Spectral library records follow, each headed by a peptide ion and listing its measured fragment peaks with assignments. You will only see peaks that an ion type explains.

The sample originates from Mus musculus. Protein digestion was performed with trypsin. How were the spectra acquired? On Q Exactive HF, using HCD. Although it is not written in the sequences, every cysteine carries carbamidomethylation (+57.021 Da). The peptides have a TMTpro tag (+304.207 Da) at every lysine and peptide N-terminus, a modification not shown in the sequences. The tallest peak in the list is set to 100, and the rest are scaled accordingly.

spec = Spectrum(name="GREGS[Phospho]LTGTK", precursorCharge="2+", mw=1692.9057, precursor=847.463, mass=[798.473, 305.215, 451.320, 773.424, 609.390, 647.381, 704.400, 619.384, 518.337, 1145.625, 710.438], I=[100, 41, 37, 22, 13, 10, 9, 8, 7, 6, 5], label=["p-98^2", "whole tag", "y1", "b5-98", "y3", "b3", "b4", "a3", "b2", "b9-98", "y4"])
Match probability: 0.98